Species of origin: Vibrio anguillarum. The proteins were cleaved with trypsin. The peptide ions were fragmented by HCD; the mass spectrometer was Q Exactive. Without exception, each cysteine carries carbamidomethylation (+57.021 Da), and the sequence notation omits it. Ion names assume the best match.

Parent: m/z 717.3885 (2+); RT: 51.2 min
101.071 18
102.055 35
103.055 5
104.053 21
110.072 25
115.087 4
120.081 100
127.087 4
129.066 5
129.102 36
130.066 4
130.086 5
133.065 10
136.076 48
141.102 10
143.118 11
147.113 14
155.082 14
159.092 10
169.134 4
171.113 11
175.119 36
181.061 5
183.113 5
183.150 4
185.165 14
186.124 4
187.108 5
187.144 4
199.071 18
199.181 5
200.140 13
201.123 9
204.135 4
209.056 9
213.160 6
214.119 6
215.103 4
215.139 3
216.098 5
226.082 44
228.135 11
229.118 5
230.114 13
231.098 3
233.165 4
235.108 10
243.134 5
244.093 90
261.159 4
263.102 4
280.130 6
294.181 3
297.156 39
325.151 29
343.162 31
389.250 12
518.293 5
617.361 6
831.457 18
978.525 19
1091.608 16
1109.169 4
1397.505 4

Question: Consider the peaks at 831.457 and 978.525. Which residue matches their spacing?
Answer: The spacing comes out at 147.068. That corresponds to phenylalanine (F), residue mass 147.068.

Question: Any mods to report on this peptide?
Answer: No, nothing to report.

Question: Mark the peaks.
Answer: 175.119 y1 +R; 389.250 y3 +TI; 518.293 y4 +E; 617.361 y5 +V; 831.457 y7 +DV; 978.525 y8 +F; 1091.608 y9 +L; 244.093 b2 +EN; 343.162 b3 +V; 226.082 b2-18; 325.151 b3-18; 102.055 a1; 216.098 a2; 185.165 internal VL-28; 186.124 internal NV-28; 187.108 internal DV-28; 187.144 internal TI-28; 201.123 internal VE-28; 213.160 internal VL; 214.119 internal NV; 215.103 internal DV; 215.139 internal TI; 229.118 internal VE; 231.098 internal ET; 233.165 internal LF-28; 235.108 internal FD-28; 261.159 internal LF; 263.102 internal FD; 120.081 imm. F

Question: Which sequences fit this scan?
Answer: {"ENVLFDVVETIR": "very strong, 99%"}

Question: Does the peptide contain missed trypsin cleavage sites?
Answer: No site was missed.

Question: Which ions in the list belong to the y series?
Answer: y1, y3, y4, y5, y7, y8 and y9.

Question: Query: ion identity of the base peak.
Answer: The m/z 120.081 peak is imm. F, meaning the immonium ion of phenylalanine.

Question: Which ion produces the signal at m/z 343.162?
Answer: The peak at m/z 343.162 is assigned to b3, which represents the first 3 residues (ENV), charge 1+.